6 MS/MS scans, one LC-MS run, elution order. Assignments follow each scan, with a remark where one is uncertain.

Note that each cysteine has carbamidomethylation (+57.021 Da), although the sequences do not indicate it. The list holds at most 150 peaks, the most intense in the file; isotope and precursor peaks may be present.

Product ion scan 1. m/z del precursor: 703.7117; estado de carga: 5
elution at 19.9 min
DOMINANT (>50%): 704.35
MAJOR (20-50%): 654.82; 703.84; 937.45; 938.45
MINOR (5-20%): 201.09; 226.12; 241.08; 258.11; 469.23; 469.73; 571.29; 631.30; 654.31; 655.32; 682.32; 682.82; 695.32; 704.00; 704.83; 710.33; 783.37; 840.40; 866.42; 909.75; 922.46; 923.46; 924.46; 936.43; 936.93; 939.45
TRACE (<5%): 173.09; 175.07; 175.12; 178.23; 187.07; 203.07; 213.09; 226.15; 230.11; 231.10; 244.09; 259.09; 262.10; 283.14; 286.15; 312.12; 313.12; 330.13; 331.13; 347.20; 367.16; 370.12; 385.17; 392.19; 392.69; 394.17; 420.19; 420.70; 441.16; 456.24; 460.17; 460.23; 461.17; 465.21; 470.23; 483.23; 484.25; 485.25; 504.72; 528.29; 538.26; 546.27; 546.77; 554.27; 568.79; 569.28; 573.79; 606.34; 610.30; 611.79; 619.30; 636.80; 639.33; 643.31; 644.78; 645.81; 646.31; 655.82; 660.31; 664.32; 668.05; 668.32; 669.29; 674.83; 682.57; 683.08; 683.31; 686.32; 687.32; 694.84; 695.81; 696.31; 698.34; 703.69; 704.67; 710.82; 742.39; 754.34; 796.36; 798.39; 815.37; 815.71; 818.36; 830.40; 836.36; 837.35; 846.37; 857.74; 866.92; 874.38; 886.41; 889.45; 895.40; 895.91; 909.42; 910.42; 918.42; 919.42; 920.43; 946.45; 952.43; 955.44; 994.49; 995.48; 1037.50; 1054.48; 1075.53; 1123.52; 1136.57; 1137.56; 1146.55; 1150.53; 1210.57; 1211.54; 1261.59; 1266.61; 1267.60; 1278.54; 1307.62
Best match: SDQEEAEGPQAEEDKPDGQAHETVPGPDSHTAR, probability 99%
Calculated mass: 3513.5153 Da | Precursor mass error: +2.0 ppm | Protein's organism: Mus musculus
Peak assignments: 937.45 -> y9; 938.45 -> y9 iso1; 469.23 -> y9++; 469.73 -> y9++ iso1; 840.40 -> y8; 571.29 -> y5; 936.93 -> y18++ iso1; 939.45 -> y9 iso2; 909.75 -> y26+++ iso1; 936.43 -> y18++; 258.11 -> int(AEG); 783.37 -> y7; 203.07 -> b2; 286.15 -> y5++; 392.19 -> y7++; 1137.56 -> y11; 175.12 -> y1; 686.32 -> y6; 367.16 -> int(PGPD); 283.14 -> int(GPQ); 331.13 -> b3; 347.20 -> y3; 815.37 -> y23+++; 909.42 -> y26+++; 392.69 -> y7++ iso1; 1266.61 -> y12; 815.71 -> y23+++ iso1; 554.27 -> y5-NH3; 830.40 -> y16++; 669.29 -> y6-NH3; 460.17 -> b4; 470.23 -> y9++ iso2; 420.70 -> y8++; 175.07 -> a2; 952.43 -> y27+++; 313.12 -> b3-H2O; 668.32 -> y6-H2O; 569.28 -> y11++

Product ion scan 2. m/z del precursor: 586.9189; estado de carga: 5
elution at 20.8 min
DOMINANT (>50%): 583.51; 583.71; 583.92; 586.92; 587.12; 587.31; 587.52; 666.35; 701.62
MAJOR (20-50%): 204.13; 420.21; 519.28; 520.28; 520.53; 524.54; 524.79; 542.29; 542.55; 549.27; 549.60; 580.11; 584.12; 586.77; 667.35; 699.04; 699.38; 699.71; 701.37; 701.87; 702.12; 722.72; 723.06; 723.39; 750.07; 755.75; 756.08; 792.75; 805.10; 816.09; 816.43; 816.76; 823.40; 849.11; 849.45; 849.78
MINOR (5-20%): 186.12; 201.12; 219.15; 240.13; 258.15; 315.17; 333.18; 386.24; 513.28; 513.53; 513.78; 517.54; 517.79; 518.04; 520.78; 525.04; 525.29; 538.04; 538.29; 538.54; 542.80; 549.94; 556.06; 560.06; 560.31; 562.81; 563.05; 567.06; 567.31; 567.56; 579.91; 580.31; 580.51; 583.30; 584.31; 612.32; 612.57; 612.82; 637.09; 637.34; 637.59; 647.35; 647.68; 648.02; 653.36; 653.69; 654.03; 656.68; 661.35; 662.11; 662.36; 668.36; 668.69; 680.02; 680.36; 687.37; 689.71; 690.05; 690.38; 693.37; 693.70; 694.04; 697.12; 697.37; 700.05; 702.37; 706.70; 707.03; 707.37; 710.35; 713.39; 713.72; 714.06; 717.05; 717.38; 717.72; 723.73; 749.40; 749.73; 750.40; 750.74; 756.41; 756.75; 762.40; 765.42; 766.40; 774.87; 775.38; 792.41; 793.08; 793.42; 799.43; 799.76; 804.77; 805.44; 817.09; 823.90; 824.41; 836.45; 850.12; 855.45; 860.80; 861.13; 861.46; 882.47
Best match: KGTVVAEKDRPHEGTRPVHAVFVSEGK, probability 99%
Calculated mass: 2929.5522 Da | Precursor mass error: +2.0 ppm | Protein's organism: Mus musculus
Peak assignments: 583.71 -> p-NH3^5 iso1; 587.12 -> p^5 iso1; 583.92 -> p-NH3^5 iso2; 666.35 -> y6; 583.51 -> p-NH3^5; 586.92 -> p^5; 816.43 -> y22+++ iso1; 204.13 -> y2; 584.12 -> p-NH3^5 iso3; 699.38 -> b19+++ iso1; 723.06 -> b20+++ iso1; 699.04 -> b19+++; 722.72 -> b20+++; 816.09 -> y22+++; 420.21 -> y4; 816.76 -> y22+++ iso2; 849.45 -> y23+++ iso1; 756.08 -> b21+++ iso1; 755.75 -> b21+++; 699.71 -> b19+++ iso2; 750.07 -> y20+++ iso2; 519.28 -> y5; 792.75 -> y21+++ iso1; 723.39 -> b20+++ iso2; 667.35 -> y6 iso1; 849.78 -> y23+++ iso2; 849.11 -> y23+++; 805.10 -> b22+++ iso1; 792.41 -> y21+++; 749.73 -> y20+++ iso1; 756.41 -> b21+++ iso2; 765.42 -> y7; 538.29 -> y15+++; 804.77 -> b22+++; 793.08 -> y21+++ iso2; 653.36 -> b18+++; 240.13 -> int(GTV-H2O); 750.40 -> y20+++ iso3; 749.40 -> y20+++; 653.69 -> b18+++ iso1; 805.44 -> b22+++ iso2; 706.70 -> y19+++; 186.12 -> b2; 850.12 -> y23+++ iso3; 817.09 -> y22+++ iso3; 668.36 -> y6 iso2; 707.03 -> y19+++ iso1; 707.37 -> y19+++ iso2; 386.24 -> b4; 836.45 -> y8; 723.73 -> b20+++ iso3; 700.05 -> b19+++ iso3; 315.17 -> y3-H2O; 793.42 -> y21+++ iso3; 756.75 -> b21+++ iso3; 333.18 -> y3; 258.15 -> int(GTV); 654.03 -> b18+++ iso2

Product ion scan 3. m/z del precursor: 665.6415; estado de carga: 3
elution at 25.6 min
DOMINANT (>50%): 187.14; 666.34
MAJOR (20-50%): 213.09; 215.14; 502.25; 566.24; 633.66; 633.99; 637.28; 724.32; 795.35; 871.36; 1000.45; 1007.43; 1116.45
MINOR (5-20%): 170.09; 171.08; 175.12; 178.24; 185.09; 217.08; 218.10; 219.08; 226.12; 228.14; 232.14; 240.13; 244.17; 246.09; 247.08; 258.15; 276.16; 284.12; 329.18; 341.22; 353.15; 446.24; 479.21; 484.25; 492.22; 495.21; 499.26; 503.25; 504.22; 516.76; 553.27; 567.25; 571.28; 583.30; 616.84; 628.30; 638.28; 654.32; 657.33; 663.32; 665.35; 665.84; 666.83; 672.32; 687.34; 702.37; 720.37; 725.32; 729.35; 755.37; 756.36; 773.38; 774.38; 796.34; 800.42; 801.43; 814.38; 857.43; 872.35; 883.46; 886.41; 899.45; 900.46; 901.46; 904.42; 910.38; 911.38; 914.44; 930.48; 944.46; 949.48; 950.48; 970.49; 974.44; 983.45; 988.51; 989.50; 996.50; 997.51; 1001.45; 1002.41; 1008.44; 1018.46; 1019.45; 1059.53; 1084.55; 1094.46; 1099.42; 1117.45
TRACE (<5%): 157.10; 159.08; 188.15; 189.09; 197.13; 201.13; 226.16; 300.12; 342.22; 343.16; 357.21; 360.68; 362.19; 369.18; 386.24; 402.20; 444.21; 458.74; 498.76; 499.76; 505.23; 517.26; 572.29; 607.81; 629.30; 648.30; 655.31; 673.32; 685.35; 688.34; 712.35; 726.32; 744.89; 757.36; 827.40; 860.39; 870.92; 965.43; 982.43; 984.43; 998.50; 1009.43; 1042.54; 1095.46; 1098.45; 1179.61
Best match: KDLTGGDLTSPDASASSCGR, probability 99%
Calculated mass: 1993.9011 Da | Precursor mass error: +0.8 ppm | Protein's organism: Mus musculus
Peak assignments: 637.28 -> y6; 566.24 -> y5; 724.32 -> y7; 1007.43 -> y10; 795.35 -> y8; 910.38 -> y9; 329.18 -> int(LTGG); 988.51 -> b10; 687.34 -> b7; 175.12 -> y1; 1008.44 -> y10 iso1; 567.25 -> y5 iso1; 725.32 -> y7 iso1; 258.15 -> b5++; 800.42 -> b8; 801.43 -> b8 iso1; 638.28 -> y6 iso1; 970.49 -> b10-H2O; 901.46 -> b9; 504.22 -> y10++; 911.38 -> y9 iso1; 479.21 -> y4; 883.46 -> b9-H2O; 284.12 -> int(PDA); 1094.46 -> y11; 226.12 -> b2-H2O; 495.21 -> y10-H2O++; 232.14 -> y2; 1095.46 -> y11 iso1; 300.12 -> int(SPD); 343.16 -> int(GGDL); 726.32 -> y7 iso2; 357.21 -> b3

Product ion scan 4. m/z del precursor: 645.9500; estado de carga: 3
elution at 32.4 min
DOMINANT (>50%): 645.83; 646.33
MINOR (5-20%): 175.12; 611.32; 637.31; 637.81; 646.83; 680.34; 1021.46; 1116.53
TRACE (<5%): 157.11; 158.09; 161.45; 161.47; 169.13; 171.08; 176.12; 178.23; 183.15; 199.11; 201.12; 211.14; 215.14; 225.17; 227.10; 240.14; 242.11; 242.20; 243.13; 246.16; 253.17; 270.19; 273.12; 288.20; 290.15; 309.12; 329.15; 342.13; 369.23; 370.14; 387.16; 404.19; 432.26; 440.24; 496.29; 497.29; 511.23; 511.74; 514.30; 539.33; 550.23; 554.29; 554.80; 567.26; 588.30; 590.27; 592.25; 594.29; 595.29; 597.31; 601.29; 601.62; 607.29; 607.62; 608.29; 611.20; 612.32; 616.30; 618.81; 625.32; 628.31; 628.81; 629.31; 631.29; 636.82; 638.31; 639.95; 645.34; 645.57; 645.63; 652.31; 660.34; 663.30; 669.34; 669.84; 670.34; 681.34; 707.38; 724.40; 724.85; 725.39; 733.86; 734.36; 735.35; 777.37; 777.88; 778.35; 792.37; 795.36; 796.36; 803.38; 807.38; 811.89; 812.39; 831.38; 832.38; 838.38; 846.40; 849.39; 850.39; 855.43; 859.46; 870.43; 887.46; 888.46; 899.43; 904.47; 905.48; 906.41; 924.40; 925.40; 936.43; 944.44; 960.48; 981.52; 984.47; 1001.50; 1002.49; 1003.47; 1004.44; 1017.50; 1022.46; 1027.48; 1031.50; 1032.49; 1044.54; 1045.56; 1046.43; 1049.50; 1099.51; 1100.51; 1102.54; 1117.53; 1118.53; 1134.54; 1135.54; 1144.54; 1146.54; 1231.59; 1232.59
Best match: QSS[+79.9663]SETELRWPDHQR, probability 60% / QS[+79.9663]SSETELRWPDHQR, probability 15% / QSSS[+79.9663]ETELRWPDHQR, probability 10%
The doubt is over which residue is modified.
Protein's organism: Mus musculus
Peak assignments, taking the likeliest candidate: 175.12 -> y1; 157.11 -> y1-H2O; 669.34 -> y10++; 440.24 -> y3; 669.84 -> y10++ iso1; 733.86 -> y11++; 811.89 -> y13-H3PO4++; 554.29 -> y8++; 158.09 -> y1-NH3; 639.95 -> p-H2O+++; 812.39 -> y13-H3PO4++ iso1; 652.31 -> y5; 176.12 -> y1 iso1; 724.85 -> y11-H2O++; 554.80 -> y8++ iso1; 618.81 -> y9++; 734.36 -> y11++ iso1; 660.34 -> y10-H2O++; 670.34 -> y10++ iso2
Probable second peptide in the scan: RLPEDLYNDR [z=2] - 270.19 -> b2; 290.15 -> y2; 404.19 -> y3; 496.29 -> b4; 567.26 -> y4; 611.32 -> b5; 680.34 -> y5; 724.40 -> b6; 795.36 -> y6; 887.46 -> b7; 924.40 -> y7; 1001.50 -> b8; 1021.46 -> y8; 1116.53 -> b9; 1134.54 -> y9

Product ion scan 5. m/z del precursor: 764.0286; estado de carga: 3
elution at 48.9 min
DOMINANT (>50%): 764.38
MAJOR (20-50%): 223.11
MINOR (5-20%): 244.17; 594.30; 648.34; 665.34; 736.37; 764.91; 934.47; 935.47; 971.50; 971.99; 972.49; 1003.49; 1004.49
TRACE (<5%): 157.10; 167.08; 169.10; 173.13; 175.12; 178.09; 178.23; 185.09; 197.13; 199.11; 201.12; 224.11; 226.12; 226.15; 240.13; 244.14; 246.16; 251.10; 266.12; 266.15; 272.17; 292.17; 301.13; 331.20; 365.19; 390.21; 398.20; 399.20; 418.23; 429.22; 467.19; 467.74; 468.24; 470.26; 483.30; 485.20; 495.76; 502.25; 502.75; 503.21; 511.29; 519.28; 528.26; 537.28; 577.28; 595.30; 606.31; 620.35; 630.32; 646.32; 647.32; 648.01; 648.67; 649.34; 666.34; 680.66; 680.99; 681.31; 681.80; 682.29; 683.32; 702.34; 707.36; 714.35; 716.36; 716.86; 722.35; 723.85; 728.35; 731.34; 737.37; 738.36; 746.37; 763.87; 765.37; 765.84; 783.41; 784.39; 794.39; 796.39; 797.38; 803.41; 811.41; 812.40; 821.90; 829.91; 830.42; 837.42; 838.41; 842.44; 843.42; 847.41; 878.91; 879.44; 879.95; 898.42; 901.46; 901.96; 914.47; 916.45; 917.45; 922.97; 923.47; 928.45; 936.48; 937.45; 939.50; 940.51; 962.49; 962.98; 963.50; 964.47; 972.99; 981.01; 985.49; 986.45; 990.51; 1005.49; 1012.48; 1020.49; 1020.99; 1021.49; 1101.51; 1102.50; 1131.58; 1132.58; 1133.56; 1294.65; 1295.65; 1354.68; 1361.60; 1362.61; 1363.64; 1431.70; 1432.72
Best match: SYPSVNIHYKS[+79.9663]PTAAGFSQR, probability 99%
Calculated mass: 2289.0579 Da | Precursor mass error: +2.6 ppm | Protein's organism: Mus musculus
Peak assignments: 223.11 -> a2; 934.47 -> y9; 1003.49 -> y10-H3PO4; 971.99 -> y18-H3PO4++ iso1; 665.34 -> y6; 935.47 -> y9 iso1; 736.37 -> y7; 1004.49 -> y10-H3PO4 iso1; 972.49 -> y18-H3PO4++ iso2; 594.30 -> y5; 971.50 -> y18-H3PO4++; 398.20 -> int(PSVN); 185.09 -> int(PS); 175.12 -> y1; 1020.49 -> y18++; 1020.99 -> y18++ iso1; 737.37 -> y7 iso1; 224.11 -> a2 iso1; 666.34 -> y6 iso1; 1131.58 -> y11-H3PO4; 1021.49 -> y18++ iso2; 923.47 -> y17-H3PO4++ iso1; 879.44 -> y16-H3PO4++; 502.25 -> y10-H3PO4++; 251.10 -> b2; 595.30 -> y5 iso1; 429.22 -> int(HYK); 167.08 -> int(PS-H2O); 511.29 -> int(PSVNI); 837.42 -> y8; 680.99 -> y18+++ iso1; 1294.65 -> y12-H3PO4; 928.45 -> y16++; 1295.65 -> y12-H3PO4 iso1; 716.36 -> y13-H3PO4++; 936.48 -> y9 iso2; 157.10 -> int(PS-CO); 922.97 -> y17-H3PO4++; 680.66 -> y18+++; 917.45 -> y9-NH3; 1132.58 -> y11-H3PO4 iso1; 1431.70 -> y13-H3PO4; 502.75 -> y10-H3PO4++ iso1; 537.28 -> y4; 916.45 -> y9-H2O; 199.11 -> int(PT); 829.91 -> y15-H3PO4++; 365.19 -> int(NIH); 878.91 -> y15++; 838.41 -> y8 iso1; 1005.49 -> y10-H3PO4 iso2; 292.17 -> int(YK); 577.28 -> y5-NH3; 301.13 -> int(HY); 830.42 -> y15-H3PO4++ iso1; 528.26 -> int(NIHY); 879.95 -> y16-H3PO4++ iso1; 898.42 -> b8; 716.86 -> y13-H3PO4++ iso1; 390.21 -> y3; 467.74 -> y9++; 468.24 -> y9++ iso1; 972.99 -> y18-H3PO4++ iso3

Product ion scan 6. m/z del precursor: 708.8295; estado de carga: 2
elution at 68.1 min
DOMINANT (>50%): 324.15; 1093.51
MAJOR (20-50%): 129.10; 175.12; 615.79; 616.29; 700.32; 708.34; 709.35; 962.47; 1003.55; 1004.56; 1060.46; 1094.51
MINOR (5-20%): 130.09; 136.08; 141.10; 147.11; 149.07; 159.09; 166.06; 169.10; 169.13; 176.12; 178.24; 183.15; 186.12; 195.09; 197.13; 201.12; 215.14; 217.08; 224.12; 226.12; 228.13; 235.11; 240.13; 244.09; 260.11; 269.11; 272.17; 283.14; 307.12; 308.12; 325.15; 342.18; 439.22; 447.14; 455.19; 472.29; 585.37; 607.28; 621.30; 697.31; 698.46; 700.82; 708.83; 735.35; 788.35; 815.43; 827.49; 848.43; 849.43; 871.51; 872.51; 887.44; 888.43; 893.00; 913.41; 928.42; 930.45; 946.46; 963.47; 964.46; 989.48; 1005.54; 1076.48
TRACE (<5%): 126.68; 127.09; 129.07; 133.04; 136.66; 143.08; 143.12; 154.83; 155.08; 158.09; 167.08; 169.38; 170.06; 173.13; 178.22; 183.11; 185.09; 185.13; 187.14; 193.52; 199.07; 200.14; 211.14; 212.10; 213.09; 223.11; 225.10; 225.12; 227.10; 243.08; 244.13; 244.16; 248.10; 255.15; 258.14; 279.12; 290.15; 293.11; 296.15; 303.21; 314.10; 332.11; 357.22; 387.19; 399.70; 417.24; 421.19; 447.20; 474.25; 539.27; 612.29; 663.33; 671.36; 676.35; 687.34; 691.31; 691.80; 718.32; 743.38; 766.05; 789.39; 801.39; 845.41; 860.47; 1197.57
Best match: WHMNLNSLMDR, probability 99%
Calculated mass: 1415.6438 Da | Precursor mass error: +0.4 ppm | Protein's organism: Mus musculus
Peak assignments: 1093.51 -> y9; 324.15 -> b2; 700.32 -> p-NH3++; 962.47 -> y8; 1094.51 -> y9 iso1; 175.12 -> y1; 615.79 -> y10++; 616.29 -> y10++ iso1; 700.82 -> p-NH3++ iso1; 963.47 -> y8 iso1; 735.35 -> y6; 848.43 -> y7; 159.09 -> imm. W; 455.19 -> b3; 201.12 -> int(SL); 325.15 -> b2 iso1; 1076.48 -> y9-NH3; 269.11 -> int(HM); 708.83 -> p++; 607.28 -> y10-NH3++; 849.43 -> y7 iso1; 621.30 -> y5; 228.13 -> int(NL); 176.12 -> y1 iso1; 718.32 -> y6-NH3; 183.11 -> int(SL-H2O); 173.13 -> int(SL-CO); 421.19 -> y3; 290.15 -> y2; 296.15 -> a2; 200.14 -> int(NL-CO); 158.09 -> y1-NH3

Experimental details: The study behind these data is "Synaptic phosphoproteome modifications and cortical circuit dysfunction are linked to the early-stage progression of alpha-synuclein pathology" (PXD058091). Sample from Mus musculus. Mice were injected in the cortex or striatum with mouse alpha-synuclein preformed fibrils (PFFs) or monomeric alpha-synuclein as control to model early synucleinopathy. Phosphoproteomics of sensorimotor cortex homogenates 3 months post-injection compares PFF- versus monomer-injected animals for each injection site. Sample conditions: strain: C57; material: sensorimotor cortex homogenate; treatment: alpha-synuclein preformed fibrils; time: 3 months post-injection; extract: phosphopeptide enrichment (PolyMAC). Enzyme: trypsin. Fragmentation was carried out by HCD, with Orbitrap Fusion Lumos as the instrument.